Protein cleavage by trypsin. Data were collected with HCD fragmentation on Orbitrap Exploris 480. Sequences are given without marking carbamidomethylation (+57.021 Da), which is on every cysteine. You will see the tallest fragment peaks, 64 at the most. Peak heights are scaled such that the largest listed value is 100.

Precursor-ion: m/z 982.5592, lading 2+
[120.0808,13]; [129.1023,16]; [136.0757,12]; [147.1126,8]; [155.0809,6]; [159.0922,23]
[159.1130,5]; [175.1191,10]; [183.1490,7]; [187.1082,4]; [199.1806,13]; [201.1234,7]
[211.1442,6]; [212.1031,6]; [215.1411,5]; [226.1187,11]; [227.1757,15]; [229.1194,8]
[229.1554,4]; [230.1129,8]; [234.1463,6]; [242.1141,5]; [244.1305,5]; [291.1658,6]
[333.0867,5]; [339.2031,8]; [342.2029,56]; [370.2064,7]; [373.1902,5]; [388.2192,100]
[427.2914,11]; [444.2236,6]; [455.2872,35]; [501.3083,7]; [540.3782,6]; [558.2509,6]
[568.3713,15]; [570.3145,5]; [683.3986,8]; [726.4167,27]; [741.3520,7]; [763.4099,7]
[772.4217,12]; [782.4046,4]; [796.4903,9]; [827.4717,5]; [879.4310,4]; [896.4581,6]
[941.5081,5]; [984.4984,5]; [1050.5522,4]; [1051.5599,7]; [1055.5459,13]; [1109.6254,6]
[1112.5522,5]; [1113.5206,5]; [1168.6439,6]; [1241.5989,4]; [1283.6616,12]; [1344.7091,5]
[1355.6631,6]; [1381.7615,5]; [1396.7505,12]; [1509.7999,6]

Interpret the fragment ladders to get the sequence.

The neutral mass calculated from the precursor m/z 982.5592 and charge 2+ is 1963.104 Da.

y ladder (C-terminus first), start = water + proton (19.018):
y1 147.1126: +128.0948 = K
y2 234.1463: +87.0337 = S
y3 291.1658: +57.0195 = G
y4 388.2192: +97.0534 = P
y5 501.3083: +113.0891 = L/I
y7 726.4167: +225.1084 = a gap (could be P + Q, in either order)
y8 827.4717: +101.0550 = T
y9 941.5081: +114.0364 = N
y10 1055.5459: +114.0378 = N
y11 1168.6439: +113.0980 = L/I
y12 1283.6616: +115.0177 = D
y13 1396.7505: +113.0889 = L/I
From the final y ion to the full peptide (MH+): 567.36 = a gap, not read here

Beginning at a proton (1.007), read the b ions from the N-terminus:
b2 227.1757: +226.1684 = perhaps L/I + L/I
b3 342.2029: +115.0272 = D
b4 455.2872: +113.0843 = L/I
b5 568.3713: +113.0841 = L/I
b7 796.4903: +228.1190 = a gap (could be D + L/I, or E + V, in either order)

Together the steps give [226.1684 Da]DLLLDLNNT[225.1084 Da]LPGSK, with each open stretch written as its mass. L is written for L/I.

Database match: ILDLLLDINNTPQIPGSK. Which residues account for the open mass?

226.1684 Da is IL, whose residues add up to 226.168.
225.1084 Da is PQ, whose residues add up to 225.111.
Calculated mass 1963.099 Da; observed 1963.104 Da.

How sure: firm, 99%
Identified fragments:
y4: 388.2192
b3: 342.2029
b4: 455.2872
y7: 726.4167
y1-H2O: 129.1023
b5: 568.3713
b2: 227.1757
y10: 1055.5459
a2: 199.1806
y12: 1283.6616
y13: 1396.7505
internal PQ: 226.1187
a4: 427.2914
b7: 796.4903
internal PQI: 339.2031
y1: 147.1126
internal LD: 229.1194
internal IP-CO: 183.1490
y4-H2O: 370.2064
internal LD-CO: 201.1234
y5: 501.3083
internal IP: 211.1442
y14: 1509.7999
internal PG: 155.0809
y2: 234.1463
y11: 1168.6439
a5: 540.3782
y3: 291.1658
y8: 827.4717
y9: 941.5081
internal PGS: 242.1141